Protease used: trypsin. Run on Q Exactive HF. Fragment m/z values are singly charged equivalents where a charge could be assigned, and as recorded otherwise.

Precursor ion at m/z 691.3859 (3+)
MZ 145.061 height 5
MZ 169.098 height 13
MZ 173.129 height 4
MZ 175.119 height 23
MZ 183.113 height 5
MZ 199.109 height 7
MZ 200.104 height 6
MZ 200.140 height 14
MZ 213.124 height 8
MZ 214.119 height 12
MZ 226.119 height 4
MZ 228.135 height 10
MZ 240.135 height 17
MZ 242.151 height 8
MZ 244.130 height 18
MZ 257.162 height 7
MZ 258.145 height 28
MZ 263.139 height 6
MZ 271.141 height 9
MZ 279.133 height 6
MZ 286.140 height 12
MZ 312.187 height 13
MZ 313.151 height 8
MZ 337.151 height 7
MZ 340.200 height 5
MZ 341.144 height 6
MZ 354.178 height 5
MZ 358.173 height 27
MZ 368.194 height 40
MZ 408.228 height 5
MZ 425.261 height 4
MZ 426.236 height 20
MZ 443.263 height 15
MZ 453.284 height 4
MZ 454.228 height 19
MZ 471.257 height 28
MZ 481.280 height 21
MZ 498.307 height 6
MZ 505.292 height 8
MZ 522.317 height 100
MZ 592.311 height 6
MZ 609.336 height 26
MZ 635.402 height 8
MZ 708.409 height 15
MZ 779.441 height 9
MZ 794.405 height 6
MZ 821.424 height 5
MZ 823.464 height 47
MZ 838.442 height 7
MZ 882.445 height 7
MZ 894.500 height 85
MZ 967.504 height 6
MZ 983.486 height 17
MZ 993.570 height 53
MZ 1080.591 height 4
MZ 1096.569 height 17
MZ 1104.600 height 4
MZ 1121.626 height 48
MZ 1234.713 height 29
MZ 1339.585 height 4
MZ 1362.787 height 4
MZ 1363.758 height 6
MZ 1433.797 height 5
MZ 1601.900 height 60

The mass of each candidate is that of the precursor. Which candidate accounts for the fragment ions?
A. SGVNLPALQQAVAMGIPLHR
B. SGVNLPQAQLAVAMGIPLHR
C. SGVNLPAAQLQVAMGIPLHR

SGVNLPAAQLQVAMGIPLHR, choice C. Compare the matched b and y ions: 13 for A, 12 for B and 16 for C.

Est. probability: 99%
Annotated peaks: {"175.119": "y1", "425.261": "y3", "522.317": "y4", "635.402": "y5", "823.464": "y7", "894.500": "y8", "993.570": "y9", "1121.626": "y10", "1234.713": "y11", "1433.797": "y13", "1601.900": "y15", "145.061": "b2", "244.130": "b3", "358.173": "b4", "471.257": "b5", "838.442": "b9", "505.292": "y4-NH3", "1104.600": "y10-NH3", "226.119": "b3-H2O", "341.144": "b4-NH3", "454.228": "b5-NH3", "821.424": "b9-NH3", "443.263": "a5", "169.098": "int(PA)", "200.104": "int(AQ)", "200.140": "int(NL-CO)", "214.119": "int(VN)", "228.135": "int(NL)", "240.135": "int(PAA)", "242.151": "int(QL)", "271.141": "int(GVN)", "368.194": "int(PAAQ)", "481.280": "int(PAAQL)", "609.336": "int(PAAQLQ)"}